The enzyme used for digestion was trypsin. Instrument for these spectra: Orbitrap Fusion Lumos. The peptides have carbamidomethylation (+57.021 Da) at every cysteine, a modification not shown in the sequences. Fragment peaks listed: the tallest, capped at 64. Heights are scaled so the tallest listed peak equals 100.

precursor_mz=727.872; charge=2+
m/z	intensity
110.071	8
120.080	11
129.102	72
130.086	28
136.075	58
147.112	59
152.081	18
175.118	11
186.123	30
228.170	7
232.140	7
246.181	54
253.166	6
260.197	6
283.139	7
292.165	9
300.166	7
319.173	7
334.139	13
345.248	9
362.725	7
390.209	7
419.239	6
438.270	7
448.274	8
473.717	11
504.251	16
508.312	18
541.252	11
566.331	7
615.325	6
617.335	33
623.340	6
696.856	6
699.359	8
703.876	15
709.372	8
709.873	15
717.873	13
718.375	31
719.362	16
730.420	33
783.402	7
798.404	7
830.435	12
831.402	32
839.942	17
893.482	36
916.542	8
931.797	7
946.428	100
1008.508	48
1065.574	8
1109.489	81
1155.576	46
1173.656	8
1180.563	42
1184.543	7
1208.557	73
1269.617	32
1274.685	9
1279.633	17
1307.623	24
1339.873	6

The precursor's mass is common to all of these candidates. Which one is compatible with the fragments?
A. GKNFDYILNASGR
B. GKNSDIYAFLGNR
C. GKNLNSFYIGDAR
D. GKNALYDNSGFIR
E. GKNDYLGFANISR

Candidate A.

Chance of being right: 99%
Ions assigned: imm F = 120.080, imm Y = 136.075, y1 = 175.118, b2 = 186.123, y2 = 232.140, b3-17 = 283.139, b3 = 300.166, y3 = 319.173, y4 = 390.209, y5 = 504.251, y6 = 617.335, y12^2+ = 699.359, precursor-17^2+ = 719.362, y7 = 730.420, y8 = 893.482, y9 = 1008.508, y10 = 1155.576, y11 = 1269.617